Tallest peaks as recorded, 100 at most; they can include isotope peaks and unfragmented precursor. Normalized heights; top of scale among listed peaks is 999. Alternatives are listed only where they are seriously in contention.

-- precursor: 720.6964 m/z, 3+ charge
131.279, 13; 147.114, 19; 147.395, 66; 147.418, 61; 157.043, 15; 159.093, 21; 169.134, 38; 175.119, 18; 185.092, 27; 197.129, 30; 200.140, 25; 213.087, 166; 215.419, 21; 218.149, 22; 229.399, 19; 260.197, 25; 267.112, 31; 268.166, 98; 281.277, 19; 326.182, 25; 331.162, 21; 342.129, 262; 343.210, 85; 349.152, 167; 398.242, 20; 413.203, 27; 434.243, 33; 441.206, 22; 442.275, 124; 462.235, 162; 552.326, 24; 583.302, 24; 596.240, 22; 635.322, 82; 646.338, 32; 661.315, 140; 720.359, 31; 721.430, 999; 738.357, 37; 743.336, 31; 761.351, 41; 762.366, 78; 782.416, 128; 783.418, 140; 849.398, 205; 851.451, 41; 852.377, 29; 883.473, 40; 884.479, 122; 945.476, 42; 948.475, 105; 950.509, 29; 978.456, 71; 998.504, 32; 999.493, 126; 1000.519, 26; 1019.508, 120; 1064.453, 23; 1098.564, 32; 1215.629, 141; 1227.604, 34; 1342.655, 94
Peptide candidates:
1. TSSGASGAAALAPVAVSTPDSGSAK - probable, 90%
Formula: C89H150N26O36 | Theoretical neutral mass: 2159.0706 Da | Precursor mass error: -1.5 ppm | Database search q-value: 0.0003 | Protein match: Rho guanine nucleotide exchange factor 10 (LOC113498649, A0A7E5W1P5) | Protein positions: 1085-1109 | Taxon: Trichoplusia ni | Measured neutral mass: 2159.067 Da
Annotated peaks: 849.398 (y9), 1215.629 (y13), 661.315 (y7), 1019.508 (y11), 948.475 (y10), 268.166 (int. APV), 635.322 (y14-NH3^2), 762.366 (y8), 945.476 (b12), 761.351 (b10), 743.336 (b10-H2O), 200.140 (y2-H2O), 218.149 (y2), 331.162 (y7^2), 147.114 (y1)

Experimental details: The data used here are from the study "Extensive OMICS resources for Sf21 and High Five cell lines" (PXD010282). Species listed for the study: Spodoptera frugiperda and Trichoplusia ni. Sample conditions: strain: High Five; material: cells; extract: tryptic peptides, high pH reversed-phase prefractionated; method: MaxQuant Andromeda peak list, HCD FTMS. The digesting enzyme was trypsin. These are deconvoluted peaks, so an ion of higher charge, the precursor included, can appear at its 1+ m/z.